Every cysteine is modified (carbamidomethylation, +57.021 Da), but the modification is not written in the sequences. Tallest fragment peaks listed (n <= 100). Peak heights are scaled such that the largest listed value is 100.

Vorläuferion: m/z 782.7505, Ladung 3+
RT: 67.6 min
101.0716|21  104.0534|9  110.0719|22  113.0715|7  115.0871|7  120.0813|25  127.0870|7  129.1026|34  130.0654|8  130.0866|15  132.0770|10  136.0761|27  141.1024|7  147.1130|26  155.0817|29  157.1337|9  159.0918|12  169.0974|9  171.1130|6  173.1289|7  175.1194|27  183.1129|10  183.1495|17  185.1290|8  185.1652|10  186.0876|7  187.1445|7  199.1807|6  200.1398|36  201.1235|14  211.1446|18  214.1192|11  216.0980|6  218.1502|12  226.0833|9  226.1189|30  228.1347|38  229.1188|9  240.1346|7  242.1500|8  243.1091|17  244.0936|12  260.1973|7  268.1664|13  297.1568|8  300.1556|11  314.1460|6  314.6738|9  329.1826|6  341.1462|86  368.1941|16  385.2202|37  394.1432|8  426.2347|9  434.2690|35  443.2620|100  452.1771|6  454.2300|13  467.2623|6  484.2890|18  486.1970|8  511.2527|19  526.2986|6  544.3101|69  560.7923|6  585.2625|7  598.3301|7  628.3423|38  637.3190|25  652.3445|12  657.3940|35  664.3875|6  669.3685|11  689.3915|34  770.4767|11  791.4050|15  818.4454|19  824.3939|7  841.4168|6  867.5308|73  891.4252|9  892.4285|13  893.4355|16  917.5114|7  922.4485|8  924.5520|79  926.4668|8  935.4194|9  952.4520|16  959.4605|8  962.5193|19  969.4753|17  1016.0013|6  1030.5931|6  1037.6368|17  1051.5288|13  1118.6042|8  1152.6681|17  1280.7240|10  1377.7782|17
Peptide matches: {"NLR[Deamidated]VNAGDQPGADLGPLITPQAK": "fairly confident", "N[Deamidated]LRVNAGDQPGADLGPLITPQAK": "doubtful"}
Elemental formula: C101H168N30O34
Mass error: -1.8 ppm
From protein: Methylmalonate-semialdehyde/malonate-semialdehyde dehydrogenase [acylating], mitochondrial (ALDH6A1, Q02252)
Residues: 342-364
Taxon: Homo sapiens
Neutral mass: 2345.230 Da
What each peak is (best match): {"147.1130": "y1 +K", "218.1502": "y2 +A", "443.2620": "y4 +PQ", "544.3101": "y5 +T", "657.3940": "y6 +I", "770.4767": "y7 +L", "867.5308": "y8 +P", "434.2690": "y8^2+", "924.5520": "y9 +G", "1037.6368": "y10 +L", "1152.6681": "y11 +D", "1280.7240": "y13 +GA", "1377.7782": "y14 +P", "689.3915": "y14^2+", "228.1347": "b2 +NL", "385.2202": "b3 +R[Deamidated]", "484.2890": "b4 +V", "598.3301": "b5 +N", "669.3685": "b6 +A", "841.4168": "b8 +GD", "969.4753": "b9 +Q", "129.1026": "y1-H2O", "130.0866": "y1-NH3", "201.1235": "y2-NH3", "329.1826": "y3-NH3", "426.2347": "y4-NH3", "526.2986": "y5-H2O", "368.1941": "b3-NH3", "467.2623": "b4-NH3", "652.3445": "b6-NH3", "824.3939": "b8-NH3", "952.4520": "b9-NH3", "200.1398": "a2", "127.0870": "PG-CO internal", "155.0817": "PG internal", "171.1130": "LG internal", "183.1495": "PL-CO internal", "186.0876": "NA internal", "211.1446": "PL internal", "214.1192": "VN internal", "216.0980": "DQ-CO internal", "226.1189": "QP internal", "229.1188": "DL internal", "243.1091": "NAG internal", "244.0936": "DQ internal", "268.1664": "LGP internal", "297.1568": "PQA internal", "300.1556": "ADL internal", "341.1462": "DQP internal", "454.2300": "PGADL internal", "511.2527": "PGADLG internal", "101.0716": "imm(Q)"}

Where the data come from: The sample analysed here came from Homo sapiens. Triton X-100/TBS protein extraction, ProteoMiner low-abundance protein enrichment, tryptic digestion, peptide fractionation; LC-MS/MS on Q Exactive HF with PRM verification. The peptides result from digestion with trypsin. The fragmentation method was HCD.